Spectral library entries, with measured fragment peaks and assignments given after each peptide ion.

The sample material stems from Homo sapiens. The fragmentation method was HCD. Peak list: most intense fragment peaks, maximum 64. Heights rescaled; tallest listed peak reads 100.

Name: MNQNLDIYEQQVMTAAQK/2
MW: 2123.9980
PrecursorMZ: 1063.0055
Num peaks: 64
120.081 11
136.076 45 imm. Y
185.092 13
213.087 68
243.109 30 internal-NQ
246.090 15 b2
249.124 18
253.118 32
258.145 12 y2-NH3
275.171 6 y2
277.119 32
346.208 31 y3
374.149 23 b3
376.150 59
390.202 10
406.028 6
417.244 31 y4
453.210 6
454.195 11
465.198 89
470.234 10 internal-NQNL
471.165 14 b4-NH3
471.222 9 internal-QNLD
475.220 15
488.192 19 b4
518.294 40 y5
556.263 9
564.268 5
584.250 12 b5-NH3
585.261 12
601.275 33 b5
634.271 5
649.332 56 y6
650.348 8
682.256 10
699.278 19 b6-NH3
716.301 14 b6
748.404 22 y7
795.333 6
812.357 15 b7-NH3
825.381 8
829.381 13 b7
876.458 22 y8
939.397 6
975.426 6 b8-NH3
987.486 6 y9-NH3
1001.414 6
1004.519 24 y9
1010.926 10
1133.561 41 y10
1189.492 12
1198.004 12
1198.503 24
1237.566 12
1238.541 6
1239.023 14
1247.546 9
1248.023 11
1296.625 100 y11
1307.732 91
1409.711 31 y12
1524.743 43 y13
1637.808 5 y14
1638.830 12
Est. probability: 0.99

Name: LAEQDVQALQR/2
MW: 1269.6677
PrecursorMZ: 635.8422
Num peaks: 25
113.456 3
136.546 4
146.479 4
157.134 40 a2
175.119 25 y1
185.129 45 b2
185.142 6
194.462 5
240.099 13
244.091 6 internal-QD
303.178 30 y2
355.126 36
416.264 26 y3
426.198 14
470.259 12 y8-H2O^2
487.299 62 y4
613.727 7
615.358 100 y5
714.429 54 y6
784.367 8
829.454 83 y7
940.471 12
957.518 64 y8
1086.554 37 y9
1163.805 8
Est. probability: 0.99

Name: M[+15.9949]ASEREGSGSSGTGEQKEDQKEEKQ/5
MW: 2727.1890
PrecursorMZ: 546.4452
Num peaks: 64
127.087 23
129.102 100
130.050 41 y1-NH3
147.077 68 y1
155.082 11 b2-CH4SO
159.077 16 internal-AS
187.072 15 internal-EG
191.085 55 a2
219.080 23 b2
239.151 13
240.135 53
275.172 35 y2
331.179 12 y5^2
369.176 13
386.204 41 y3-H2O
386.694 43 y6-NH3^2
395.209 30 y6^2
404.214 17 y3
429.191 14
472.707 24
507.219 12
515.247 16 y4-H2O
516.221 15
526.254 10 y13^3
530.242 21
530.442 13
530.643 12
533.256 25 y4
533.646 27 precursor-CH4SO^5
533.846 20 precursor-CH4SO^5 iso1
534.047 30 precursor-CH4SO^5 iso2
535.729 11
541.791 20
544.734 37
568.601 11
574.271 12 y15^3
581.293 24 y9^2
614.762 11
620.270 13
623.768 13
625.937 39
628.301 11
630.283 13
630.536 16
636.315 14 y10-H2O^2
636.810 24 y10-NH3^2
645.323 18 y10^2
661.352 18 y5
665.317 13
685.288 10
687.295 11
688.292 12
703.300 15
729.843 16 y12-NH3^2
738.353 57 y12^2
752.322 11
788.875 21 y13^2
790.333 13
817.387 21 y14^2
860.902 22 y15^2
887.412 15 y7-NH3
901.874 13
904.437 10 y7
1033.479 16 y8
Est. probability: 0.99